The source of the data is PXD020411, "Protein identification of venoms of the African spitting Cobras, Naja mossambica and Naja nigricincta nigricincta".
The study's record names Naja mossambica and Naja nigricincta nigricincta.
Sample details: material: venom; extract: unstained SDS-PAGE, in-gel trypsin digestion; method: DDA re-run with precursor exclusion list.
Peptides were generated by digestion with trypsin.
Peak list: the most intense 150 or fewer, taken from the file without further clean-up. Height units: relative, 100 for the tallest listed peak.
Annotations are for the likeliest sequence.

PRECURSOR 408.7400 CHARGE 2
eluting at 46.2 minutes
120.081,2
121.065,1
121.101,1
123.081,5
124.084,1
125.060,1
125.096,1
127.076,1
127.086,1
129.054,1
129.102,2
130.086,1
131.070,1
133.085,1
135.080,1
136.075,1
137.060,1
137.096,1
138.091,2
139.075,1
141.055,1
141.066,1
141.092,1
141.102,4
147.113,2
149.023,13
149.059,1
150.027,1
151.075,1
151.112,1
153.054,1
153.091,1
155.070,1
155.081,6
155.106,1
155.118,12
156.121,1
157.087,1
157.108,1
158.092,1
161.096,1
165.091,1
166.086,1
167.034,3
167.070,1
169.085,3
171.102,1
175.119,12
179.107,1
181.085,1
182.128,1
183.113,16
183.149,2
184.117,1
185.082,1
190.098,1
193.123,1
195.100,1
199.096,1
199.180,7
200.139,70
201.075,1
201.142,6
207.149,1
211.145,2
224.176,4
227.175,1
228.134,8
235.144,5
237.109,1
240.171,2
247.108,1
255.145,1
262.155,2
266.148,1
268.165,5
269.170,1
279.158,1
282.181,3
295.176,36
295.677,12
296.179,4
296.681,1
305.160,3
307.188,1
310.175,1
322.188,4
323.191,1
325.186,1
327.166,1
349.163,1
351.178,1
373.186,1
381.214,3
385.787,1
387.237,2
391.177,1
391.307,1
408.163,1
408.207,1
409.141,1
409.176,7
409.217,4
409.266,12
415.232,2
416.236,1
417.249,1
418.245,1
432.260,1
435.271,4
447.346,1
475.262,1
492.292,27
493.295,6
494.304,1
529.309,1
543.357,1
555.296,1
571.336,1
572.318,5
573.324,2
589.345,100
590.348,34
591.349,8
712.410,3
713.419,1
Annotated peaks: 175.119: y1 +R, 322.188: y2 +F, 435.271: y3 +I, 492.292: y4 +G, 589.345: y5 +P, 295.176: y5^2, 228.134: b2 +NL, 325.186: b3 +P, 157.108: y1-H2O, 158.092: y1-NH3, 305.160: y2-NH3, 418.245: y3-NH3, 475.262: y4-NH3, 572.318: y5-NH3, 200.139: a2, 127.086: int PG-CO, 155.081: int PG, 183.149: int LP-CO, 211.145: int LP, 268.165: int LPG, 415.232: int PGIF, 120.081: Imm-F, 201.142: a2 iso1, 269.170: int LPG iso1, 295.677: y5^2 iso1, 296.179: y5^2 iso2, 296.681: y5^2 iso3, 323.191: y2 iso1, 416.236: int PGIF iso1, 493.295: y4 iso1, 573.324: y5-NH3 iso1, 590.348: y5 iso1, 591.349: y5 iso2
First choice: NLPGIFR, probability 0.99
Formula: C38H61N11O9 | Calculated mass: 815.4654 Da | Precursor error: +0.1 ppm | Matched intensity: 70% | Backbone bonds with an ion: 5 of 6 | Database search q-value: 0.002 | Observed mass: 815.465 Da | Order not shown by the fragments: N1-L2